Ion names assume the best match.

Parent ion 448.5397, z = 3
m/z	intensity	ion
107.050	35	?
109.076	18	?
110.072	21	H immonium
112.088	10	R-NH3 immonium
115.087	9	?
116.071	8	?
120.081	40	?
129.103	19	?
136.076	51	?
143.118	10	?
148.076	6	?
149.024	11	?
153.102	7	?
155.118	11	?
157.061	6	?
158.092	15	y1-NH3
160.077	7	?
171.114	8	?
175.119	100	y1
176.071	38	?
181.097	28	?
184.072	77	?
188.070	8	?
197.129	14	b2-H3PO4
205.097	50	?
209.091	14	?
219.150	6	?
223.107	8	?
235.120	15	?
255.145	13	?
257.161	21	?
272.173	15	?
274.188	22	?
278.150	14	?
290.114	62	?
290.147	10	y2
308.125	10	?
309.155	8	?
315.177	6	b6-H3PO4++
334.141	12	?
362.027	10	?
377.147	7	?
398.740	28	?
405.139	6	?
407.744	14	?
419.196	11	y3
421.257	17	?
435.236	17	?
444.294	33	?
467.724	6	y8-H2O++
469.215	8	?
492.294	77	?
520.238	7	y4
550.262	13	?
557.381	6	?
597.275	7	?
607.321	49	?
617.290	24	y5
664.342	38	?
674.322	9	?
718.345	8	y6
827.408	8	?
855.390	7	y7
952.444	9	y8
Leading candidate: IT(ph)PPHTPTEDR
Estimated probability: 95%
PTMs: phosphorylation on T2 | Elemental formula: C54H87N16O22P | Share of listed intensity explained: 20% | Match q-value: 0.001 | Protein match: Trehalose phosphate synthase (NCU00793, Q7SFT8) | Position in protein: 55-65 | Protein's organism: Neurospora crassa

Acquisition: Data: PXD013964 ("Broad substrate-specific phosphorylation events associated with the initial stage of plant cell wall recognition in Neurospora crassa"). The biological source of the sample is Neurospora crassa. Protease for the digest: trypsin. Source instrument: Q Exactive.